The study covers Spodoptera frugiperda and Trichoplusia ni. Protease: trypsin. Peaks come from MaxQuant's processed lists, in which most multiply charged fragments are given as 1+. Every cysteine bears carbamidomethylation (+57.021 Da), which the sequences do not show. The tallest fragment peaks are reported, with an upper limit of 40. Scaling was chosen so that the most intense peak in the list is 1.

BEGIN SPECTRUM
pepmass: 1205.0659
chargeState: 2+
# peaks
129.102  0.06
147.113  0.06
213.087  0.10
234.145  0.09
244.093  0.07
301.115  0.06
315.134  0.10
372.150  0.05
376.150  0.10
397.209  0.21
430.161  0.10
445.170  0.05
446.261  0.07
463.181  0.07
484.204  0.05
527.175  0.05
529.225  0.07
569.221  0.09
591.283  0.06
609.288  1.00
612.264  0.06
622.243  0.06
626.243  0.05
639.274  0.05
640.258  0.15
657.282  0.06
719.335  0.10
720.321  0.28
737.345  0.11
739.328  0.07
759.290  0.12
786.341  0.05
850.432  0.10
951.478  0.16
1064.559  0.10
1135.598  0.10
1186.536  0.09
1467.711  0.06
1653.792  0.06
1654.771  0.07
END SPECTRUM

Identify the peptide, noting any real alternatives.
LGDNEGAVADCTAALTLQPDYSK
Match probability: 99%

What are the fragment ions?
609.29 → y5
720.32 → y6-17
397.21 → y3
951.48 → y8
640.26 → b7-17
737.35 → y6
1064.56 → y9
213.09 → PD internal
850.43 → y7
376.15 → PDY internal
719.34 → y6-18
1135.60 → y10
569.22 → b6-17
234.15 → y2
244.09 → NE internal
529.23 → b5
1654.77 → b17-18
739.33 → b8-17
463.18 → PDYS internal
657.28 → b7
147.11 → y1
591.28 → y5-18
1653.79 → y15
129.10 → y1-18
1467.71 → y13
301.12 → NEG internal
639.27 → b7-18
372.15 → NEGA internal